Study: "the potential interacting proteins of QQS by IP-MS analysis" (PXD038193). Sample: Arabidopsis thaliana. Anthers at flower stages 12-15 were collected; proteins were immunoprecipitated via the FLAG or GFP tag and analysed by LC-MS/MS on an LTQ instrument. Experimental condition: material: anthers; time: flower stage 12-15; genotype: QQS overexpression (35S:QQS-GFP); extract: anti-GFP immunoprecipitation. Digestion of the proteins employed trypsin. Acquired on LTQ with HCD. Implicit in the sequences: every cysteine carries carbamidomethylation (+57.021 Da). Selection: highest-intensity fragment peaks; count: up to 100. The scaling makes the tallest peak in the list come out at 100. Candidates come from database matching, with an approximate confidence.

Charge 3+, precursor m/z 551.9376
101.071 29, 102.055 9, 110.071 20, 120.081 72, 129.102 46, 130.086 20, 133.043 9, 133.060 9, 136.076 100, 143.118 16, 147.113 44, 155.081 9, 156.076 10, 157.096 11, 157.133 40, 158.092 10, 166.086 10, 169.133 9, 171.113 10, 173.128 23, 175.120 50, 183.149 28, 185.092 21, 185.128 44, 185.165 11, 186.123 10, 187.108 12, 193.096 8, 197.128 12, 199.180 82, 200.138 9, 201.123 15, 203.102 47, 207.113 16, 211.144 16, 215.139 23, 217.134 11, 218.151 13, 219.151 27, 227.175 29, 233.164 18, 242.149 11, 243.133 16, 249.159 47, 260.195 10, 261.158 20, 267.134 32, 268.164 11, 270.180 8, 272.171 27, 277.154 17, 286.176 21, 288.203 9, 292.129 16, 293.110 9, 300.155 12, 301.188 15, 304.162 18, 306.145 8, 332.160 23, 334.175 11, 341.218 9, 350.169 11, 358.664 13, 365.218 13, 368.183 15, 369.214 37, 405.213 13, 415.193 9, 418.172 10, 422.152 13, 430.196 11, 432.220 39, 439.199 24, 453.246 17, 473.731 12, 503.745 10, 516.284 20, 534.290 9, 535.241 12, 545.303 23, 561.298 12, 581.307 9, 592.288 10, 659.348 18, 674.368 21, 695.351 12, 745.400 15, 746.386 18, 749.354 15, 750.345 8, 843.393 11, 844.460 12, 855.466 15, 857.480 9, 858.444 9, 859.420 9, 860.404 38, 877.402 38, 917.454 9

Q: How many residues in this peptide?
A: Residues: 14.

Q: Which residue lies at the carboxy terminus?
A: Residue: arginine (R).

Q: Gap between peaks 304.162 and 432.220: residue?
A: The difference is 128.058, which corresponds to glutamine (Q), residue mass 128.059.

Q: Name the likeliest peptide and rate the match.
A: {"IYQFNGANSNIQER": 0.99}

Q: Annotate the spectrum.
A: imm Y = 136.076, imm F = 120.081, y1 = 175.120, a2 = 249.159, y3 = 432.220, imm Q = 101.071, internal YQF = 439.199, y4 = 545.303, y2 = 304.162, y5 = 659.348, y6 = 746.386, b2 = 277.154, b3 = 405.213, y7-NH3 = 843.393, y1-NH3 = 158.092, y3-NH3 = 415.193, imm E = 102.055

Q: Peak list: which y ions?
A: y1, y2, y3, y4, y5 and y6.